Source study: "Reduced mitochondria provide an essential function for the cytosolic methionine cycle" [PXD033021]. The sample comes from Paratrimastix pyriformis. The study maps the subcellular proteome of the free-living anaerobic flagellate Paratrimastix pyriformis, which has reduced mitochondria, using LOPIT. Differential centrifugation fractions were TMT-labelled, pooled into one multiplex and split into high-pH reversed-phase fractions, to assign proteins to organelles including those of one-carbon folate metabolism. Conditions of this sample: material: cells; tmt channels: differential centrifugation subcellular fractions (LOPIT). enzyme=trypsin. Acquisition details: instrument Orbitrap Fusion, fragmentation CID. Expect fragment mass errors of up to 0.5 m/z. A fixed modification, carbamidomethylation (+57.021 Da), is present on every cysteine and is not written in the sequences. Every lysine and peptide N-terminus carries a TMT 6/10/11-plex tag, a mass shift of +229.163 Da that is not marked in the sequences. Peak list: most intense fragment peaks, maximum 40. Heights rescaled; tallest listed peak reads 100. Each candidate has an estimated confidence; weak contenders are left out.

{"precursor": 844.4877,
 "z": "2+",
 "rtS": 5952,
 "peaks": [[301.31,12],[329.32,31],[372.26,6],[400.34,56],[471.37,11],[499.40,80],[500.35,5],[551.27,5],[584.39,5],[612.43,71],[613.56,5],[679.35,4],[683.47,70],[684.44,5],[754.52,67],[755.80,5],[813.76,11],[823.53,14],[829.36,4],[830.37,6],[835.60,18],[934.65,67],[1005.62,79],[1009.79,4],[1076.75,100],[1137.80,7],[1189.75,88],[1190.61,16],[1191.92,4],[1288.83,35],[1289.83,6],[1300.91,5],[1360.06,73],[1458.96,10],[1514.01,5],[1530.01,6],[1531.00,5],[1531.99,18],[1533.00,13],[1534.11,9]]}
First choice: VAVLAASPAQYGGVR (confident)
Modified residues: only the fixed ones
Chemical formula: C73[13C]4H127N20[15N]O21
Precursor error: -0.7 ppm
Share of listed intensity explained: 92%
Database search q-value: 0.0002
Species: Paratrimastix pyriformis
Neutral mass: 1686.961 Da
Residues the ladder does not order: S7-A9, G12-V14
Peaks accounted for:
301.31,a1+
329.32,b1+
372.26,a2+
400.34,b2+
471.37,a3+
499.40,b3+
500.35,b3+ 13C
551.27,y5+
584.39,a4+
612.43,b4+
613.56,b4+ 13C
679.35,y6+
683.47,b5+
684.44,b5+ 13C
754.52,b6+
823.53,b7-H2O+
830.37,y8-NH3+
835.60,p-H2O++
934.65,y9+
1005.62,y10+
1009.79,b9+
1076.75,y11+
1137.80,b10+
1189.75,y12+
1190.61,y12+ 13C
1288.83,y13+
1289.83,y13+ 13C
1300.91,b11+
1360.06,y14+
1514.01,b14+